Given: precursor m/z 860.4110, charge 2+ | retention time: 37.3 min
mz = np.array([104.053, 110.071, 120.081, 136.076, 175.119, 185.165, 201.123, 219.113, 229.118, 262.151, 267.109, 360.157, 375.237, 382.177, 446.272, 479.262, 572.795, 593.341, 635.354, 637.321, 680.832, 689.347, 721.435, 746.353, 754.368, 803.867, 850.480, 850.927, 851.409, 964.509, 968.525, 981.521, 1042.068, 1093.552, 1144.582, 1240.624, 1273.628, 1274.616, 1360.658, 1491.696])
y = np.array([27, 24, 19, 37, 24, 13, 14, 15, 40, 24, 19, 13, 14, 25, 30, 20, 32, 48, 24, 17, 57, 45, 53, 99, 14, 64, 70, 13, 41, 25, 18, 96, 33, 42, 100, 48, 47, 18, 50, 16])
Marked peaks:
175.119 y1
262.151 y2
375.237 y3
446.272 y4
593.341 y5
721.435 y6
850.480 y7
981.521 y8
1144.582 y9
572.795 y9++
1273.628 y10
637.321 y10++
1360.658 y11
680.832 y11++
1491.696 y12
746.353 y12++
803.867 y13++
229.118 b2
360.157 b3
201.123 a2
851.409 prec-H2O++
219.113 internal FA
104.053 imm(M)
120.081 imm(F)
136.076 imm(Y)
Best candidate: IDMSEYMEKFAISR [0.99]
Chemical formula: C75H118N18O24S2
Theoretical neutral mass: 1718.8008 Da
Share of listed intensity explained: 73%
Cleavages seen: 13 of 13
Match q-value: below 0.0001
Protein match: ATPase AAA-2 domain protein (Celly_2413, F0RHG4)
Position in protein: 604-617
Taxon: Cellulophaga lytica
Precursor neutral mass: 1718.807 Da
Order not fixed by the main ion series: none

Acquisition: The study covers Cellulophaga lytica and Pseudosulfitobacter pseudonitzschiae. Sample details: material: cells from agar colonies; medium: RMAR agar (1.2% agar). Enzyme: trypsin. Precursors were fragmented using HCD; instrument: Orbitrap Exploris 480.